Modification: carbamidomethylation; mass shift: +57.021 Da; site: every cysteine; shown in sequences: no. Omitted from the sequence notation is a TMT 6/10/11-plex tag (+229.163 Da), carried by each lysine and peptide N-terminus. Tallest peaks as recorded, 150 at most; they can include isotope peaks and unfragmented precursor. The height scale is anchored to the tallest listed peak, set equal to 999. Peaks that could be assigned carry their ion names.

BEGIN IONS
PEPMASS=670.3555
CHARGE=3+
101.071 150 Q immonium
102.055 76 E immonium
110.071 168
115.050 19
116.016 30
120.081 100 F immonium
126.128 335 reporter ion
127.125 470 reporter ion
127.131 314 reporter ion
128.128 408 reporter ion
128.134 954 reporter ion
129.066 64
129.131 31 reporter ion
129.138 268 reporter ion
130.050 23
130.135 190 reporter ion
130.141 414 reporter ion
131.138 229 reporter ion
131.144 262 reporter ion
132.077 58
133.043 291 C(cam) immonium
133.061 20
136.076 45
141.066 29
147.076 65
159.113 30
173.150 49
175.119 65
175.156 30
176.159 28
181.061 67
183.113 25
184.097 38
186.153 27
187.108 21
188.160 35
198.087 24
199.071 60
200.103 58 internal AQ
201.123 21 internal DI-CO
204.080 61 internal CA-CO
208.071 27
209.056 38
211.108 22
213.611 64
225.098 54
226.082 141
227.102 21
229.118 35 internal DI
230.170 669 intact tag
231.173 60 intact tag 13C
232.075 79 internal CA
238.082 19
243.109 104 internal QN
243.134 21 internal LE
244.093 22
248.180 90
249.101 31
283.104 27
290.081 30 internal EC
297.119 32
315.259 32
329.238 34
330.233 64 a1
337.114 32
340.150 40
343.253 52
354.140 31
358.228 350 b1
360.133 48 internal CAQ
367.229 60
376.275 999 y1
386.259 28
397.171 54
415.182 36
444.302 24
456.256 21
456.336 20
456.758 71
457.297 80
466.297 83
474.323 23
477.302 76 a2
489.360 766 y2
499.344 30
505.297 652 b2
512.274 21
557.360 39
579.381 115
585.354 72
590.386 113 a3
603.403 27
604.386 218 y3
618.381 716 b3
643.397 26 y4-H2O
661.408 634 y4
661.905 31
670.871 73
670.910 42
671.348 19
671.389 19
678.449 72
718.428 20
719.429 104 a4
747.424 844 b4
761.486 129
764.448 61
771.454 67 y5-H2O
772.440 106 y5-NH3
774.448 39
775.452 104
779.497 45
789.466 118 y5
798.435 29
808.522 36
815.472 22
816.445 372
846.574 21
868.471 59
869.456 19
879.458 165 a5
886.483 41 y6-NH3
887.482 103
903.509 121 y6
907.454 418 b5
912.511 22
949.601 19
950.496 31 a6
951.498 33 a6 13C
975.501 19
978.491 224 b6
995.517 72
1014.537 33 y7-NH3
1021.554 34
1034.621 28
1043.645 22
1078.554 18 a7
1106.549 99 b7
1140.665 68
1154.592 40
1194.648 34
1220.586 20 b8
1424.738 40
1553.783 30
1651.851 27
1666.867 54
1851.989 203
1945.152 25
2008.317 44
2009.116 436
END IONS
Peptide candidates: {"QFLECAQNQGDIK": "near certain"}
Modifications: only the fixed ones
Chemical formula: C81[13C]8H143N21[15N]2O27S
Intensity explained: 71%
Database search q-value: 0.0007
Measured neutral mass: 2008.045 Da

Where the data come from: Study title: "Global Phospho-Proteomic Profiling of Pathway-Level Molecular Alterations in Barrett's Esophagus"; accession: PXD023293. This sample is of Homo sapiens origin. Sample details: material: esophageal biopsy; multiplexed: Barrett's esophagus, paired adjacent normal and non-Barrett's control biopsies. Cleaved with trypsin. Instrument used: Q Exactive HF-X. Note that fragments of known charge are reported as if singly charged.